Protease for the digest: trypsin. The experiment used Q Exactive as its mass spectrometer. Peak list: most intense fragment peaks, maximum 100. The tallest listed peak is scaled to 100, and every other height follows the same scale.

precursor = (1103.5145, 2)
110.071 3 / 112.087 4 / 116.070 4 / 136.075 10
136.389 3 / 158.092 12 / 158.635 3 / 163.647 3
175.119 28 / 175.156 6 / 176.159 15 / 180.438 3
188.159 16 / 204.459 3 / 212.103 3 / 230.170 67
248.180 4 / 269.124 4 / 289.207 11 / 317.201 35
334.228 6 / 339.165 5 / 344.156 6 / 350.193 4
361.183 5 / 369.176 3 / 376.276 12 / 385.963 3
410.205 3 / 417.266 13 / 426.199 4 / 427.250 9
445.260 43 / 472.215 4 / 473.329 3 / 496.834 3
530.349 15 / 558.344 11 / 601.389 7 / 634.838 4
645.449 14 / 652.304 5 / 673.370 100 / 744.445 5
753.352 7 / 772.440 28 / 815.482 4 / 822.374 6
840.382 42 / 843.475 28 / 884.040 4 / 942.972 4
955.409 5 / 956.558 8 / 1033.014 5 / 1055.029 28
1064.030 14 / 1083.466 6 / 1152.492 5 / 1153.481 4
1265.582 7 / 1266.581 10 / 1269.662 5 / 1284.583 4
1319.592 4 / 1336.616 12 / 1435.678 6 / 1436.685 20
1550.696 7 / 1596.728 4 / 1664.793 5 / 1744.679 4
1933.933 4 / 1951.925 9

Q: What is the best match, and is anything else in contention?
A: [TMT6plex]-SQIDVALS[Phospho]QDSTYQGER
ID confidence: high
Alternative assignments: none close

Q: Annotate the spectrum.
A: 112.087 [imm(R-NH3)], 136.075 [imm(Y)], 158.092 [y1-NH3], 175.119 [y1], 230.170 [tag ion], 289.207 [a1], 317.201 [b1], 344.156 [y3-NH3], 361.183 [y3], 417.266 [a2], 427.250 [b2-H2O], 445.260 [b2], 472.215 [y4-NH3], 530.349 [a3], 558.344 [b3], 652.304 [y5], 673.370 [b4], 744.445 [a5], 753.352 [y6], 772.440 [b5], 815.482 [a6], 822.374 [y7-H2O], 840.382 [y7], 843.475 [b6], 955.409 [y8], 956.558 [b7], 1083.466 [y9], 1152.492 [y10-H3PO4], 1265.582 [y11-H3PO4], 1266.581 [y11-H3PO4 M+1], 1336.616 [y12-H3PO4], 1550.696 [y14-H3PO4], 1933.933 [b16-H3PO4]

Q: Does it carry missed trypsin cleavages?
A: No site was missed.

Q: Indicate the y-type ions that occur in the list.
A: y1, y3, y5, y6, y7, y8 and y9.

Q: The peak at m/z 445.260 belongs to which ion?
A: m/z 445.260 is b2: the first 2 residues (SQ), charge 1+.